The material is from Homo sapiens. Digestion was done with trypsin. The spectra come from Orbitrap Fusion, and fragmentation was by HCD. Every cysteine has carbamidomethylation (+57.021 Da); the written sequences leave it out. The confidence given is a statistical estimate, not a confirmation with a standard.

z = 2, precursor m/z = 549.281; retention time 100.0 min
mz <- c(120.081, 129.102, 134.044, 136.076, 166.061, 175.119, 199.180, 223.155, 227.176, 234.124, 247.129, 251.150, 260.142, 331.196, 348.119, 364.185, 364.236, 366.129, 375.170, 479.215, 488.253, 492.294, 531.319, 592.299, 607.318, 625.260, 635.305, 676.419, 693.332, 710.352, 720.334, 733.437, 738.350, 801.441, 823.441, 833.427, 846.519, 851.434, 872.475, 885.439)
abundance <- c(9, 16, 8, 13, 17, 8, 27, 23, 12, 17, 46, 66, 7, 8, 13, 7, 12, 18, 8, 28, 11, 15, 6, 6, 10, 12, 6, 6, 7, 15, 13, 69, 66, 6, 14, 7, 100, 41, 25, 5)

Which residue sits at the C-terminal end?
The residue is aspartate (D).

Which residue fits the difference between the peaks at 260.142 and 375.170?
The gap comes to 115.028. The residue that fits is aspartate (D), residue mass 115.027.

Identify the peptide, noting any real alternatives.
MKDSYLILD - secure

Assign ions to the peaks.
[(134.044, "y1"), (136.076, "immonium Y"), (247.129, "y2"), (260.142, "b2"), (348.119, "int DSY-H2O"), (364.185, "int SYL"), (366.129, "int DSY"), (375.170, "b3"), (479.215, "int DSYL"), (625.260, "b5"), (710.352, "a6"), (720.334, "b6-H2O"), (738.350, "b6"), (823.441, "a7"), (833.427, "b7-H2O"), (851.434, "b7")]

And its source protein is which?
S-adenosylmethionine-dependent nucleotide dehydratase RSAD2 (RSAD2, Q8WXG1), residues 297 to 305.